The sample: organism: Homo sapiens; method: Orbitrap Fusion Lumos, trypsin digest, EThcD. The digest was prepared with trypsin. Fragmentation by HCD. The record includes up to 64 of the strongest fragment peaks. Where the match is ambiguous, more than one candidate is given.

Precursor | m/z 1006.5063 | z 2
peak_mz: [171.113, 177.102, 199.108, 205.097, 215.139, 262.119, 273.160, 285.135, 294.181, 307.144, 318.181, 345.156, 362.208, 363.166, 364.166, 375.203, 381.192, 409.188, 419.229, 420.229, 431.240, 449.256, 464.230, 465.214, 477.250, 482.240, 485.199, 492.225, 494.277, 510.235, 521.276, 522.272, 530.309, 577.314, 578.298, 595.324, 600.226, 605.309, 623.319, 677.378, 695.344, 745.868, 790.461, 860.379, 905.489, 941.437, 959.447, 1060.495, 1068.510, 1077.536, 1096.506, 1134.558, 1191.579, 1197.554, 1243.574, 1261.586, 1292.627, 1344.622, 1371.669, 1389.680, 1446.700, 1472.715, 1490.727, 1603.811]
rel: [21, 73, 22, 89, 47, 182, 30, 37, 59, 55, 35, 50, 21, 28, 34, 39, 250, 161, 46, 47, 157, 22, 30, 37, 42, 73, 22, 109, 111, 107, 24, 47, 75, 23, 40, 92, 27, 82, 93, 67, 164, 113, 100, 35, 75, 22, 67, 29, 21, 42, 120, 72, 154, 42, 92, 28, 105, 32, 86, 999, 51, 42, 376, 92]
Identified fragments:
171.113: internal TP-CO
177.102: a2
199.108: internal TP
205.097: b2
215.139: internal IT
262.119: b3
285.135: internal HF
294.181: y2
318.181: internal GFI
362.208: internal FIT
381.192: a4
409.188: b4
419.229: internal GFIT
431.240: y3
485.199: internal PTGGGD
494.277: a5
522.272: b5
530.309: y4
595.324: a6
605.309: b6-H2O
623.319: b6
677.378: y5
695.344: y13^2+
745.868: y14^2+
790.461: y6
905.489: y7
1077.536: y9
1134.558: y10
1191.579: y11
1292.627: y12
1371.669: y13-H2O
1389.680: y13
1472.715: y14-H2O
1490.727: y14
1603.811: y15
Candidate: GFGFITPTGGGDDLFVHFK, probability 90%
Elemental formula: C96H134N22O26 | Precursor mass error: +7.0 ppm | Matched intensity: 76% | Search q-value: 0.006 | Measured neutral mass: 2010.998 Da | Stretches of unproven order: G1-F2, G11-D12, F18-K19